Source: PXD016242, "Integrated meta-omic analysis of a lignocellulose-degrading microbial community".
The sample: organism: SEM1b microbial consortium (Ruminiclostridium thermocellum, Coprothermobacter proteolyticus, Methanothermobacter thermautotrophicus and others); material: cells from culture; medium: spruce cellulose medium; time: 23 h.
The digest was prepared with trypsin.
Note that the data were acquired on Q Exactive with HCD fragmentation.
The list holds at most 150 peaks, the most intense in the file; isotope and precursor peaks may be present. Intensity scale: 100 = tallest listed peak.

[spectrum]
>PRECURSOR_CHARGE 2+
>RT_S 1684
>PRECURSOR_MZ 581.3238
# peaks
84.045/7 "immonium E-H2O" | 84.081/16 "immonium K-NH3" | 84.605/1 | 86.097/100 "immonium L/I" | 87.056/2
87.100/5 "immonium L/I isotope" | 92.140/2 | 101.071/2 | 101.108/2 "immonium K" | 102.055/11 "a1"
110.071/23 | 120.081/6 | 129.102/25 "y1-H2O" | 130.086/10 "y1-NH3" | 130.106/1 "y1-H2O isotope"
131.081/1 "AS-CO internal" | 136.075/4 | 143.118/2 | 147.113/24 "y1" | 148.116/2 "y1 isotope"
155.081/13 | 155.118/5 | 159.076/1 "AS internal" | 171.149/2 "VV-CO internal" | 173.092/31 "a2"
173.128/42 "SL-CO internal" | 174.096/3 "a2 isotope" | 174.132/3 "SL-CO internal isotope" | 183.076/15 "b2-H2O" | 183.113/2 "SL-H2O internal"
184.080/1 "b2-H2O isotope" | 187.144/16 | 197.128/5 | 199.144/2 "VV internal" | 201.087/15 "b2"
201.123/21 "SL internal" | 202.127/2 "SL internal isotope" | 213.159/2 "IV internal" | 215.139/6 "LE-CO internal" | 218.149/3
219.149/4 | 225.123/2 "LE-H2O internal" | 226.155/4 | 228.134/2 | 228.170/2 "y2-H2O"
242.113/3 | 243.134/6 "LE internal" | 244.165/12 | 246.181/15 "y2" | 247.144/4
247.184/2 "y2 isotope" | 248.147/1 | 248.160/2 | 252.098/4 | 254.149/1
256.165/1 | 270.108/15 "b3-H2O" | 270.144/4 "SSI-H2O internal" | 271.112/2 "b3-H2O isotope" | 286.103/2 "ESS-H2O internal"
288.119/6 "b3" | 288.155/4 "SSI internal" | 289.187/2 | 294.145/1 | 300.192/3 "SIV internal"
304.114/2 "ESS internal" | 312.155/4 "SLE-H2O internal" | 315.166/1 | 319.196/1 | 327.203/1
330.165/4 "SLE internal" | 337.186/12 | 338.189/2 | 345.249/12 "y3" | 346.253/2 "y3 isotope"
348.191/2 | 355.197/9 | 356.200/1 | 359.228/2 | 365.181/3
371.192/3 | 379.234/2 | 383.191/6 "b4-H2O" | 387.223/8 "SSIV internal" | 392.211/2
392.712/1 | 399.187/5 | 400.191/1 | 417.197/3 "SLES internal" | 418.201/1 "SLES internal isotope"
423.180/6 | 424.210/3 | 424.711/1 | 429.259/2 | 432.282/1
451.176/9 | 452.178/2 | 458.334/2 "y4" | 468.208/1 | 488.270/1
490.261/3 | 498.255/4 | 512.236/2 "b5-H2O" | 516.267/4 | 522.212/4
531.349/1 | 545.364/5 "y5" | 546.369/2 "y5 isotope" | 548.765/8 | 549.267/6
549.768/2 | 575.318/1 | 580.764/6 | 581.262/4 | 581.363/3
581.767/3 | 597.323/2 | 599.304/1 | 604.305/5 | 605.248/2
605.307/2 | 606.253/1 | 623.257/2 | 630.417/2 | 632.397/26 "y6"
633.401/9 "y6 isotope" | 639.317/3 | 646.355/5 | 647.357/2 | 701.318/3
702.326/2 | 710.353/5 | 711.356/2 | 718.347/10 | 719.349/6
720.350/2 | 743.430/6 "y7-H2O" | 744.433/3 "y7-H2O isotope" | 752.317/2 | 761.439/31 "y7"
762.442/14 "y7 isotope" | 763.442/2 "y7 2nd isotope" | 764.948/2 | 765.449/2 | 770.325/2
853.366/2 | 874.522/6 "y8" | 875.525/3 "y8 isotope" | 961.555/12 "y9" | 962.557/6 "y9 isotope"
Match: EASLESSIVVK
Probability correct: 99%
Formula: C50H88N12O19
Precursor error: +3.6 ppm
Share of listed intensity explained: 65%
Backbone bonds with an ion: 9 of 10
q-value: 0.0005
Protein match: Asparagine--tRNA ligase (asnS, B5Y849)
Taxon: Coprothermobacter proteolyticus
Observed mass: 1160.633 Da
Residues whose order the peaks leave open: E1-A2
Likely interfering peptide: QLSLNNSNAAK [z=2] - y2 218.149, y3 289.187, y5 490.261, y6 604.305, y7 718.347